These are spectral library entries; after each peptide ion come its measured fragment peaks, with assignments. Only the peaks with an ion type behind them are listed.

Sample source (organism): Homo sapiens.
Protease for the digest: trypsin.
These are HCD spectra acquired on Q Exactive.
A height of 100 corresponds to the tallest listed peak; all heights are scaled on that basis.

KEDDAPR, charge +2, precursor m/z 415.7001
* {112.087, 10} "Imm-R-NH3"
* {129.114, 8} "Imm-R"
* {158.092, 11} "y1-NH3"
* {175.118, 100} "y1"
* {240.134, 5} "b2-H2O"
* {255.144, 10} "y2-NH3"
* {258.142, 8} "b2"
* {343.209, 12} "y3"
* {407.193, 17} "p-NH3++"
* {458.235, 7} "y4"
* {573.266, 9} "y5"
* {702.300, 20} "y6"
Conf.: 99%

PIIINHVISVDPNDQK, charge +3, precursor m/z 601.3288
* {110.071, 100} "Imm-H"
* {129.102, 23} "y1-H2O"
* {130.086, 10} "y1-NH3"
* {147.112, 15} "y1"
* {159.112, 5} "SV-CO internal"
* {183.149, 95} "a2"
* {185.164, 8} "VI-CO internal"
* {187.107, 4} "SV internal"
* {199.180, 10} "II-CO internal"
* {201.123, 5} "IS internal"
* {209.139, 7} "HV-CO internal"
* {211.143, 50} "b2"
* {212.102, 12} "PN internal"
* {213.159, 4} "VI internal"
* {224.113, 7} "NH-CO internal"
* {227.175, 7} "II internal"
* {230.076, 4} "ND internal"
* {237.134, 6} "HV internal"
* {252.108, 14} "NH internal"
* {257.160, 13} "y2-H2O"
* {258.143, 25} "y2-NH3"
* {275.171, 17} "y2"
* {302.132, 3} "SVD internal"
* {324.227, 18} "b3"
* {327.128, 27} "DPN internal"
* {341.219, 4} "IIN internal"
* {344.710, 32} "b6++"
* {351.176, 8} "NHV internal"
* {365.192, 9} "INH internal"
* {390.197, 9} "y3"
* {394.243, 31} "b7++"
* {437.314, 4} "b4"
* {442.154, 7} "DPND internal"
* {450.785, 12} "b8++"
* {455.186, 9} "PNDQ internal"
* {464.260, 6} "INHV internal"
* {478.277, 9} "IINH internal"
* {485.296, 4} "b9-H2O++"
* {487.214, 3} "y4-NH3"
* {494.304, 4} "b9++"
* {504.240, 6} "y4"
* {551.357, 9} "b5"
* {583.276, 4} "y5-H2O"
* {584.266, 11} "y5-NH3"
* {595.656, 7} "p-NH3+++"
* {660.421, 5} "a6"
* {688.413, 20} "b6"
* {716.312, 11} "y6"
* {739.879, 7} "y13++"
* {787.483, 7} "b7"
* {796.422, 29} "y14++"
* {815.387, 6} "y7"
* {852.968, 5} "y15++"
* {902.418, 25} "y8"
* {1015.501, 32} "y9"
* {1114.569, 5} "y10"
Conf.: 99%

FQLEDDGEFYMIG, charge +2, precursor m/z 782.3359
* {120.080, 53} "Imm-F"
* {136.075, 100} "Imm-Y"
* {159.076, 2} "GE-CO internal"
* {187.071, 3} "GE internal"
* {189.123, 27} "y2"
* {215.138, 3} "LE-CO internal"
* {217.136, 15} "MI-CO internal"
* {242.149, 3} "QL internal"
* {243.135, 4} "LE internal"
* {245.131, 7} "MI internal"
* {259.107, 3} "b2-NH3"
* {267.114, 3} "YM-CO internal"
* {276.133, 18} "b2"
* {283.143, 4} "FY-CO internal"
* {295.110, 4} "YM internal"
* {302.100, 4} "DGE internal"
* {311.137, 3} "FY internal"
* {320.162, 6} "y3"
* {334.140, 3} "GEF internal"
* {389.218, 4} "b3"
* {483.231, 2} "y4"
* {518.262, 2} "b4"
* {633.285, 3} "b5"
* {748.323, 2} "b6"
* {805.328, 2} "b7"
* {916.364, 3} "b8-H2O"
* {934.377, 12} "b8"
* {1053.448, 2} "a9"
* {1063.441, 4} "b9-H2O"
* {1081.439, 18} "b9"
* {1226.491, 3} "b10-H2O"
* {1244.501, 21} "b10"
* {1357.538, 3} "b11-H2O"
* {1375.553, 19} "b11"
Conf.: 99%

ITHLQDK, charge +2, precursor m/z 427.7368
* {110.071, 100} "Imm-H"
* {129.102, 48} "y1-H2O"
* {130.086, 31} "y1-NH3"
* {147.112, 31} "y1"
* {187.143, 38} "a2"
* {197.128, 2} "b2-H2O"
* {211.118, 6} "TH-CO internal"
* {215.138, 22} "b2"
* {221.102, 7} "TH-H2O internal"
* {223.154, 26} "HL-CO internal"
* {239.113, 40} "TH internal"
* {242.149, 6} "LQ internal"
* {244.092, 7} "QD internal"
* {244.126, 2} "y2-H2O"
* {251.149, 30} "HL internal"
* {262.138, 30} "y2"
* {320.673, 85} "y5++"
* {334.186, 11} "b3-H2O"
* {352.196, 31} "b3"
* {357.174, 4} "LQD internal"
* {362.193, 11} "y6-H2O++"
* {371.197, 56} "y6++"
* {372.187, 19} "y3-H2O"
* {373.171, 23} "y3-NH3"
* {379.209, 3} "HLQ internal"
* {390.197, 17} "y3"
* {418.734, 15} "p-H2O++"
* {465.279, 4} "b4"
* {480.254, 5} "THLQ internal"
* {494.235, 13} "HLQD internal"
* {503.280, 42} "y4"
* {593.340, 2} "b5"
* {622.327, 4} "y5-H2O"
* {640.339, 53} "y5"
* {708.361, 7} "b6"
* {741.385, 35} "y6"
Conf.: 99%